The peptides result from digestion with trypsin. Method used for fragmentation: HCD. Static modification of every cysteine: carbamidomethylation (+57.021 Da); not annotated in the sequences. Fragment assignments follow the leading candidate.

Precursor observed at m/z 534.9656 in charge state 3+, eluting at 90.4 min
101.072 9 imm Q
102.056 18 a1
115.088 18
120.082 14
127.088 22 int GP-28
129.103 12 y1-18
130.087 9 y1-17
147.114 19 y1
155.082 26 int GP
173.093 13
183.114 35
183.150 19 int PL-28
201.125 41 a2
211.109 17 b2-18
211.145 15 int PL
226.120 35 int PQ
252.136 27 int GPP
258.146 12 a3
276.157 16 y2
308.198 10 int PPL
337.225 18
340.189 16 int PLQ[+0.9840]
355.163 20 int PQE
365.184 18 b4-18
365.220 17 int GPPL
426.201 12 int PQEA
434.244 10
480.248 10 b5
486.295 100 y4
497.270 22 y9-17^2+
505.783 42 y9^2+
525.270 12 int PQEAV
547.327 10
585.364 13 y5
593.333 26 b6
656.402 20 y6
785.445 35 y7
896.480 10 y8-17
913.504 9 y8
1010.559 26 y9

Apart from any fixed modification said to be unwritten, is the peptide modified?
Yes, the peptide has deamidation on Q14.

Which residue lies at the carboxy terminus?
K (lysine).

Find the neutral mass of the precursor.
Using (m/z − 1.00728) × 3, the mass is 1601.875 Da.

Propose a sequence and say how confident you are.
EVGPPLPQEAVPLQ[+0.9840]K
Estimated confidence: 99%

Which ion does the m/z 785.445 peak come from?
Peak m/z 785.445 -> y7: the last 7 residues (EAVPLQK), charge 1+.

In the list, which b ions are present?
b5 and b6.